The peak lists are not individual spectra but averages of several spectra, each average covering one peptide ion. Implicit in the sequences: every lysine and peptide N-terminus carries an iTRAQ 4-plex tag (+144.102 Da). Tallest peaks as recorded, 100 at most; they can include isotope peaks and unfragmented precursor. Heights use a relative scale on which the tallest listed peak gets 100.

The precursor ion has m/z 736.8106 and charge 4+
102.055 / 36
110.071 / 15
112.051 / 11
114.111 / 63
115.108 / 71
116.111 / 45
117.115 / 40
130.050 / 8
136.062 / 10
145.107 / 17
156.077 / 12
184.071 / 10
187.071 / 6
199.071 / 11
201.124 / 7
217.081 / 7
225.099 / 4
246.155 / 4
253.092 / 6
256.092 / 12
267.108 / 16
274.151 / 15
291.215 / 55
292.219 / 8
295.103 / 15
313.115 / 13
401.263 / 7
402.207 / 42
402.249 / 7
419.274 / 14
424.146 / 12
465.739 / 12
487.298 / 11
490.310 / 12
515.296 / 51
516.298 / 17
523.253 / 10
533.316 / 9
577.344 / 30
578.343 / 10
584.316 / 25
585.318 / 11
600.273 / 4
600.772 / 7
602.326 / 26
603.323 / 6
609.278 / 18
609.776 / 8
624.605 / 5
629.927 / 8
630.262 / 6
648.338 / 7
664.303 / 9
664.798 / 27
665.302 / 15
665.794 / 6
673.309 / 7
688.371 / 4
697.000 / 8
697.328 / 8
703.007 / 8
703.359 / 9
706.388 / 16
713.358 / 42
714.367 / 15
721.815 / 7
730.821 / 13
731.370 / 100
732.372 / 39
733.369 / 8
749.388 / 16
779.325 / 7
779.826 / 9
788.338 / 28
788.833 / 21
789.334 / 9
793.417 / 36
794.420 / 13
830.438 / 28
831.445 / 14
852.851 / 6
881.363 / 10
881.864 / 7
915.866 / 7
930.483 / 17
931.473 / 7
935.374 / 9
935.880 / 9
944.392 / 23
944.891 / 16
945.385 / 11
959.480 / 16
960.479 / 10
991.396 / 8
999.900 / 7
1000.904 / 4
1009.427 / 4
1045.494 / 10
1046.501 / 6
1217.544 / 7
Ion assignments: immonium E 102.055 | immonium H 110.071 | reporter ion 114.111 | reporter ion 115.108 | reporter ion 116.111 | reporter ion 117.115 | whole tag 145.107 | internal EG 187.071 | internal SE-H2O 199.071 | internal LS 201.124 | internal SE 217.081 | internal HS 225.099 | a1+ 246.155 | internal DH 253.092 | b1+ 274.151 | y1+ 291.215 | y1+ M+1 292.219 | y2-H2O+ 401.263 | b2+ 402.207 | y2-NH3+ 402.249 | y2+ 419.274 | y7++ 465.739 | a3+ 487.298 | y3+ 490.310 | b3+ 515.296 | b3+ M+1 516.298 | y8++ 523.253 | y4+ 577.344 | y4+ M+1 578.343 | b4-H2O+ 584.316 | b4-H2O+ M+1 585.318 | y10-H2O++ 600.273 | y10-NH3++ 600.772 | b4+ 602.326 | b4+ M+1 603.323 | y10++ 609.278 | y10++ M+1 609.776 | y11-H2O++ 664.303 | y11-NH3++ 664.798 | y11-NH3++ M+1 665.302 | y11-NH3++ M+2 665.794 | y11++ 673.309 | y5-H2O+ 688.371 | y5+ 706.388 | b5-H2O+ 713.358 | b5-H2O+ M+1 714.367 | y12-H2O++ 721.815 | y12++ 730.821 | b5+ 731.370 | b5+ M+1 732.372 | b5+ M+2 733.369 | y13-H2O++ 779.325 | y13-NH3++ 779.826 | y13++ 788.338 | y13++ M+1 788.833 | y13++ M+2 789.334 | y6+ 793.417 | y6+ M+1 794.420 | b6+ 830.438 | b6+ M+1 831.445 | y14++ 852.851 | y15++ 881.363 | y15++ M+1 881.864 | y16-H3PO4++ 915.866 | y7+ 930.483 | a7+ 931.473 | y17-H3PO4++ 944.392 | y17-H3PO4++ M+1 944.891 | y17-H3PO4++ M+2 945.385 | b7+ 959.480 | b7+ M+1 960.479 | y8+ 1045.494 | y8+ M+1 1046.501 | y10+ 1217.544
Leading candidate: EQLSEVEGS[+79.9663]GEDDQGDDHSESAQK (99%)
Modified residues: phosphorylation on S9
Formula: C108[13C]6H179N32[15N]2O55P
Calculated mass: 2943.2135 Da
Explained intensity: 85%
Backbone bonds with an ion: 21 of 23
Species: Mus musculus
Order taken from the database: G8-S9, G15-D16

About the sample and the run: The sample analysed here came from Mus musculus. The method of fragmentation was HCD.